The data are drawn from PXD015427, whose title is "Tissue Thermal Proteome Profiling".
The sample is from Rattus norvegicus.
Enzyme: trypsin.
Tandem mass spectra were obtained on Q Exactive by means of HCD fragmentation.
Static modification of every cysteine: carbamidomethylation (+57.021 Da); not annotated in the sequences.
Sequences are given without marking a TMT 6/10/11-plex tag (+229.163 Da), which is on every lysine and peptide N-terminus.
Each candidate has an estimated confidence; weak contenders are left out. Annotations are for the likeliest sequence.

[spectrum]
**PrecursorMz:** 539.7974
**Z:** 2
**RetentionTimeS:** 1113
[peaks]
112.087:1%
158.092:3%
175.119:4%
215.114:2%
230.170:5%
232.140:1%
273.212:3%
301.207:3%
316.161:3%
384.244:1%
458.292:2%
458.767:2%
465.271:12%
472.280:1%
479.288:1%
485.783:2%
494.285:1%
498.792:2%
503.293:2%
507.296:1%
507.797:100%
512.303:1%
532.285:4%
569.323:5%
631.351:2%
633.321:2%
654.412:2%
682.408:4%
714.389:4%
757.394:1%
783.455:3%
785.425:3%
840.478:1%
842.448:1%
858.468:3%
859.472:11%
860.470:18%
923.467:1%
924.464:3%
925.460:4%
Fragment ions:
mz,ion
175.119,y(1) +R
232.140,y(2) +G
503.293,y(5) +GLT
631.351,y(6) +Q
301.207,b(1) +A
633.321,b(4) +M[+15.9949]QG
158.092,y(1)-17
215.114,y(2)-17
316.161,y(3)-17
714.389,y(7)-64
384.244,b(2)-64
512.303,b(3)-64
569.323,b(4)-64
682.408,b(5)-64
783.455,b(6)-64
840.478,b(7)-64
273.212,a(1)
507.797,p-64(2+)
112.087,imm. R-17
230.170,whole tag
Peptide: AM[+15.9949]QGLTGR
Match confidence: 90%
Competing matches: none
Elemental formula: C41[13C]4H80N13[15N]O14S
Precursor error: -0.1 ppm
Explained intensity: 66%
Organism: Rattus norvegicus
Order not fixed by the main ion series: L5-T6